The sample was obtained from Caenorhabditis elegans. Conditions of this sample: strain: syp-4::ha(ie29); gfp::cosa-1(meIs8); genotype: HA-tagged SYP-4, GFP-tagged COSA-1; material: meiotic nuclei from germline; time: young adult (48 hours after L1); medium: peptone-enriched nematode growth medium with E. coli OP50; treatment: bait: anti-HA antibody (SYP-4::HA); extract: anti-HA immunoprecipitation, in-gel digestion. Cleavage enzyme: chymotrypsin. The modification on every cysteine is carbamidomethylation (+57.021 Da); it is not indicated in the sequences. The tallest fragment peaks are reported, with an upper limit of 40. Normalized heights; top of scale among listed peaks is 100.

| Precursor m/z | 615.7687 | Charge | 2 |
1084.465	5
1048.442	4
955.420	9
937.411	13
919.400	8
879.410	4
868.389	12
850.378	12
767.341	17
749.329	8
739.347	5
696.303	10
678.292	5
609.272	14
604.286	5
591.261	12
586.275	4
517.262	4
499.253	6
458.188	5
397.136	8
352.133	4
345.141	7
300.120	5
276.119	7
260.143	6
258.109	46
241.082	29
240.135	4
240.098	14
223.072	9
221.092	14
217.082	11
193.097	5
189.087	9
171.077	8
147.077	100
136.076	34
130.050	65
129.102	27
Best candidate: YGMKESATSEQ (prob. 99%)
PTMs: none; Elemental formula: C50H79N13O21S; Precursor mass error: -0.5 ppm; Explained intensity: 77%; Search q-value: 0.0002; Source protein: F-ATPase gamma subunit (CELE_Y69A2AR.18, Q95XJ0); Protein's organism: Caenorhabditis elegans; Specificity: one end was not made by the enzyme
Marked peaks: 130.050 is y1-NH3, 136.076 is imm(Y), 147.077 is y1, 171.077 is internal TS-H2O, 189.087 is internal TS, 193.097 is a2, 217.082 is internal ES, 221.092 is b2, 258.109 is y2-H2O, 260.143 is internal MK, 276.119 is y2, 345.141 is y3-H2O, 352.133 is b3, 591.261 is b5-H2O, 609.272 is b5, 678.292 is b6-H2O, 696.303 is b6, 739.347 is a7, 749.329 is b7-H2O, 767.341 is b7, 850.378 is b8-H2O, 868.389 is b8, 879.410 is y8, 937.411 is b9-H2O, 955.420 is b9, 1084.465 is b10